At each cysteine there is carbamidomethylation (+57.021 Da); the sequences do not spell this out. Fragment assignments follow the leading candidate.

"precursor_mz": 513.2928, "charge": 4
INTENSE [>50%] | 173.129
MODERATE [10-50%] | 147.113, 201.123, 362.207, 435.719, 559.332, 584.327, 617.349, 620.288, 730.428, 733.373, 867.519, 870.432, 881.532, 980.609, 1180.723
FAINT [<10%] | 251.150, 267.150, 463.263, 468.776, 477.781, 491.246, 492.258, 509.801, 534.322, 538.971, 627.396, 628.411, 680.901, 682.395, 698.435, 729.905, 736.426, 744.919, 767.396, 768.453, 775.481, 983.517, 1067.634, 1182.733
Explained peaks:
* 147.113 = y1 +K
* 362.207 = y3 +SQ
* 491.246 = y4 +E
* 620.288 = y5 +E
* 733.373 = y6 +L
* 870.432 = y7 +H
* 435.719 = y7++
* 983.517 = y8 +L
* 492.258 = y8++
* 584.327 = y14+++
* 617.349 = y15+++ +V
* 463.263 = y15++++
* 201.123 = b2 +SL
* 477.781 = b8++
* 1067.634 = b9 +I
* 534.322 = b9++
* 1180.723 = b10 +L
* 468.776 = b8-H2O++
* 173.129 = a2
* 251.150 = internal LH
Rank 1: SLVHRLFTILHLEESQK (99%)
Chemical formula: C93H152N26O26
Monoisotopic mass: 2049.1371 Da
Error: +2.4 ppm
Bond coverage: 10 of 16
Source protein: Calcium uniporter regulatory subunit MCUb, mitochondrial (MCUB, Q9NWR8)
Location: 166-182
Taxon: Homo sapiens

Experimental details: Origin (species): Homo sapiens. Experimental condition: strain: U2OS; treatment: hydroxyurea; time: 24 h; extract: His10-SUMO-2 conjugate purification (denaturing). Peptides were generated by digestion with trypsin. The technique used to fragment the peptides was HCD.